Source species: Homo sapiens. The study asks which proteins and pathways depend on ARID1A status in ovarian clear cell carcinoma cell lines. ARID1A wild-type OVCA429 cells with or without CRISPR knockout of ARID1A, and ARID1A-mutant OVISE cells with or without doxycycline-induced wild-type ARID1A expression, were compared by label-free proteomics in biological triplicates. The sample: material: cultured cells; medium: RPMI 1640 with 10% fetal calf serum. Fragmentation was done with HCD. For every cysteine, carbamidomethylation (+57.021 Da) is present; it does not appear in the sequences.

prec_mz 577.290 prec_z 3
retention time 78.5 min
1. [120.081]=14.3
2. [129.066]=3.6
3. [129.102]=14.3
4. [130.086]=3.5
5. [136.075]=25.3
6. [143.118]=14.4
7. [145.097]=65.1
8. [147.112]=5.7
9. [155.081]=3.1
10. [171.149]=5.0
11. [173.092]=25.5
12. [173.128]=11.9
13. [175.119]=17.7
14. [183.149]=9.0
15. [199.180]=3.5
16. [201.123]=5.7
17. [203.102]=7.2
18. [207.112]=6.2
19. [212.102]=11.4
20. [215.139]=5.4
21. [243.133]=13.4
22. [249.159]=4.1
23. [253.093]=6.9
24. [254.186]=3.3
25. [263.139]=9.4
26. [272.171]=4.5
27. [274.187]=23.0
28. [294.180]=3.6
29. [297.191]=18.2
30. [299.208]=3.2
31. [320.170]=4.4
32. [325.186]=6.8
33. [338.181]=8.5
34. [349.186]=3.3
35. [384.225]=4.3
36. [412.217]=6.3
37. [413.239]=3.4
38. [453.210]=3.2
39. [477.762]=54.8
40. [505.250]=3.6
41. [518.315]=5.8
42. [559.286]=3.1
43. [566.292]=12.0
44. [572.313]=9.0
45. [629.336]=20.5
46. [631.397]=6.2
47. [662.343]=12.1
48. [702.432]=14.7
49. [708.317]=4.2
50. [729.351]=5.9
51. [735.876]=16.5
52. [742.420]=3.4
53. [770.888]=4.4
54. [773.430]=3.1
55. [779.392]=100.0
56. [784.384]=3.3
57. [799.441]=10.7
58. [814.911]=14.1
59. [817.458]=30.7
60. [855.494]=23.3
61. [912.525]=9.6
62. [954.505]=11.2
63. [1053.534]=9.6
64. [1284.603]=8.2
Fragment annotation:
120.081	imm F
136.075	imm Y
145.097	a2
155.081	b2-18
173.092	b2
175.119	y1
212.102	internal PN
274.187	y2
325.186	internal PNL
505.250	internal SFNR
566.292	y4
662.343	y10(2+)
729.351	y5
735.876	y11(2+)
779.392	y12(2+)
814.911	y13(2+)
1053.534	y8
Possible peptides:
- TASFNRPNLYYEVR (prob. 90%)
Mods: none
Intensity explained: 46%
Protein: ATP-dependent DNA helicase Q1 (RECQL, P46063)
Position in protein: 278-291
Species: Homo sapiens
Order taken from the database: N5-R6, P7-L9, Y11-E12